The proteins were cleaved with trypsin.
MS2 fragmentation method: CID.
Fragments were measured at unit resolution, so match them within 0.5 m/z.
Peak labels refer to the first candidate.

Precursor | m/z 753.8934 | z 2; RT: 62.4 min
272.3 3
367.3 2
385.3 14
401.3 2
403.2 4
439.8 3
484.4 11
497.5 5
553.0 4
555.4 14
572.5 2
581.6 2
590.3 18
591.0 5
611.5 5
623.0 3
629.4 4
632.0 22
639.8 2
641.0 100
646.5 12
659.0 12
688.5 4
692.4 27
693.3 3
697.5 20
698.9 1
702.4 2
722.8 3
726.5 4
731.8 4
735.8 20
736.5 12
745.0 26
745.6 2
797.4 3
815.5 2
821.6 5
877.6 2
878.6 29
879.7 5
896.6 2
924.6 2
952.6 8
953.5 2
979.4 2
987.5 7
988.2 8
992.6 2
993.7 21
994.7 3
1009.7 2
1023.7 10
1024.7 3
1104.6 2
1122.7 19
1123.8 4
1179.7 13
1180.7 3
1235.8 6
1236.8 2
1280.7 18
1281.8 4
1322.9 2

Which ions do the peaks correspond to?
y12++ at 641.0, y8 at 878.6, y6 at 692.4, p-H2O++ at 745.0, y12-H2O++ at 632.0, y9 at 993.7, y13++ at 697.5, y10 or b11 at 1122.7, y11++ at 590.3, y12 at 1280.7, y5 at 555.4, y3 or b4 at 385.3, y11 at 1179.7, y4 at 484.4, b10 at 1023.7, b9 at 952.6, b12 at 1235.8, y8 M+1 at 879.7, y7 at 821.6, b6-H2O at 611.5, b6 at 629.4, y12 M+1 at 1281.8, y9 M+1 at 994.7, b8-H2O at 797.4, y2 at 272.3, y6 M+1 at 693.3, b10 M+1 at 1024.7, y8++ at 439.8, y11 M+1 at 1180.7, b9 M+1 at 953.5, b12 M+1 at 1236.8, b8 at 815.5, b13 at 1322.9

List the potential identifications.
  LLTGEDGEHAVLSR(+10.01) | confident, 99%